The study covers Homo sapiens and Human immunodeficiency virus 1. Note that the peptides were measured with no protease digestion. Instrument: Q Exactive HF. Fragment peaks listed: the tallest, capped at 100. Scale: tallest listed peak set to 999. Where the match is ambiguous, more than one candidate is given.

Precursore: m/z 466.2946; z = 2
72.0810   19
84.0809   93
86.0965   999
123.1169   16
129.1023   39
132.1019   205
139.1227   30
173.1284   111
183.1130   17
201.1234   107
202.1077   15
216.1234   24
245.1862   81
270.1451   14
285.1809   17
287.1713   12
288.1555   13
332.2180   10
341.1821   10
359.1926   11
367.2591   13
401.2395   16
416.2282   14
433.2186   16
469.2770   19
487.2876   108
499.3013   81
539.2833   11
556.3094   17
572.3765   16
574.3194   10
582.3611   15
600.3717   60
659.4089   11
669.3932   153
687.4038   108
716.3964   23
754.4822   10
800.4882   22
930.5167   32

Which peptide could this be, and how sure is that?
1) KASSLISLL	99%

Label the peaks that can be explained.
84.0809 (immonium K-NH3), 86.0965 (immonium L/I), 132.1019 (y1), 173.1284 (internal SL-CO), 183.1130 (b2-NH3), 201.1234 (internal SL), 245.1862 (y2), 270.1451 (b3-NH3), 287.1713 (b3), 288.1555 (internal SSL), 332.2180 (y3), 359.1926 (internal ASSL), 401.2395 (internal SSLI), 469.2770 (b5-H2O), 487.2876 (b5), 572.3765 (a6), 582.3611 (b6-H2O), 600.3717 (b6), 659.4089 (a7), 669.3932 (b7-H2O), 687.4038 (b7), 800.4882 (b8)

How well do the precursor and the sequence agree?
From the calculated m/z, 466.2948, an error of -0.4 ppm follows.